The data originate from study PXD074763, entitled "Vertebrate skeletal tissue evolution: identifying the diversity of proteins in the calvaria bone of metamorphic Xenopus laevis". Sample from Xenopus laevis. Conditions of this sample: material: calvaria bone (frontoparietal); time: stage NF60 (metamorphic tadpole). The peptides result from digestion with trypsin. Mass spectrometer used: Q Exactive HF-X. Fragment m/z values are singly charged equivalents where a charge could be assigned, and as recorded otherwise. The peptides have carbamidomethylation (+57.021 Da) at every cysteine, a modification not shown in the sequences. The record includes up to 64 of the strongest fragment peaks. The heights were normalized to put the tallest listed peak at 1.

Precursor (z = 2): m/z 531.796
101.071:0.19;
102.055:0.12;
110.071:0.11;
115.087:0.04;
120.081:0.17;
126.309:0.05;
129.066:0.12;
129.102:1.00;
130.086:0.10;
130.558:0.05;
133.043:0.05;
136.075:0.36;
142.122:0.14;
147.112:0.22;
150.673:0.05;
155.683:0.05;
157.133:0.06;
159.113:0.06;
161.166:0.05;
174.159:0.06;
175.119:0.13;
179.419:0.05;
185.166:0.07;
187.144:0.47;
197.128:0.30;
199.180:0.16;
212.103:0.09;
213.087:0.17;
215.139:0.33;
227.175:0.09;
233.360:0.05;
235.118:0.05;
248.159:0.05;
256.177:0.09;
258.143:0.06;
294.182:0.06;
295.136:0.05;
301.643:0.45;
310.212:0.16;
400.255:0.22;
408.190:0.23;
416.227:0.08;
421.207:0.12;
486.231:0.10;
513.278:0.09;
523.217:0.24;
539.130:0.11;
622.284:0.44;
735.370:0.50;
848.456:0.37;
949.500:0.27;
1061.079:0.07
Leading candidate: ITLIVDCTK
Assignment confidence: almost certain
Elemental formula: C46H83N11O15S
Monoisotopic mass: 1061.5791 Da
Matched intensity: 57%
Backbone bonds with an ion: 8 of 8
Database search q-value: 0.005
Order not shown by the fragments: none
Peak labels:
- y(1)-H2O, 129.102
- y(6), 735.370
- a(2), 187.144
- y(5), 622.284
- y(7), 848.456
- b(2), 215.139
- b(2)-H2O, 197.128
- y(8), 949.500
- y(4), 523.217
- y(3), 408.190
- y(1), 147.112
- b(3)-H2O, 310.212
- internal-LI-CO, 199.180
- y(1)-NH3, 130.086
- internal-LI, 227.175
- y(2), 248.159
- imm(C(cam)), 133.043